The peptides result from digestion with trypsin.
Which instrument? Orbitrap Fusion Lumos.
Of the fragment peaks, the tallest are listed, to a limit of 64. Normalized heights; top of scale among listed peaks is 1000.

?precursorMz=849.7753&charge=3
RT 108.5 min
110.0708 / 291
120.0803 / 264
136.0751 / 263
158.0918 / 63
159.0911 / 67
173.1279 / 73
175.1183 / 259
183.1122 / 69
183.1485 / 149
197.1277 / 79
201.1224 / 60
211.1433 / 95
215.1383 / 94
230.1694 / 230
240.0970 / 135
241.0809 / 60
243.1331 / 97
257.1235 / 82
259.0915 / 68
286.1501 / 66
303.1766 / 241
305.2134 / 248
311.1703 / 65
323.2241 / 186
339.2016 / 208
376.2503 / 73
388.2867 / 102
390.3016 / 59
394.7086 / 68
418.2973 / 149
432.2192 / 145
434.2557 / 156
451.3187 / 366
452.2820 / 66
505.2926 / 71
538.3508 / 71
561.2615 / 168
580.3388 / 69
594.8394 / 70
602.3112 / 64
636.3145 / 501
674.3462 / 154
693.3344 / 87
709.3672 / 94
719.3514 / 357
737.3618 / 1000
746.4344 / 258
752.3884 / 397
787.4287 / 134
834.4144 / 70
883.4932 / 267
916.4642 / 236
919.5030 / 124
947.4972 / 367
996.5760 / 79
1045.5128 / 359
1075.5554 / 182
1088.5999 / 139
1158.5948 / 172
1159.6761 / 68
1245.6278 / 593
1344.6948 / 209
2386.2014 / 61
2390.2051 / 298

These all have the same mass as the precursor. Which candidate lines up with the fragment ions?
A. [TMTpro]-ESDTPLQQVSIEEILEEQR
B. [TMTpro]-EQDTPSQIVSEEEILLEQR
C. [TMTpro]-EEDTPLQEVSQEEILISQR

A fits best. Count of matched b and y ions: 17 for A, 7 for B and 3 for C.

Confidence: near certain, 99%
Peak labels: 158.09 is y1-NH3+; 173.13 is internal-SI-CO; 175.12 is y1+; 183.11 is internal-SI-H2O; 183.15 is internal-PL-CO; 201.12 is internal-SI; 211.14 is internal-PL; 215.14 is internal-IE-CO; 241.08 is internal-EE-H2O; 243.13 is internal-IE; 257.12 is internal-QQ; 259.09 is internal-EE; 286.15 is y2-NH3+; 303.18 is y2+; 305.21 is whole tag; 339.20 is internal-PLQ; 432.22 is y3+; 434.26 is b1+; 561.26 is y4+; 636.31 is b3+; 674.35 is y5+; 709.37 is a4+; 719.35 is b4-H2O+; 737.36 is b4+; 787.43 is y6+; 834.41 is b5+; 916.46 is y7+; 919.50 is a6+; 947.50 is b6+; 1045.51 is y8+; 1075.56 is b7+; 1158.59 is y9+; 1245.63 is y10+; 1344.69 is y11+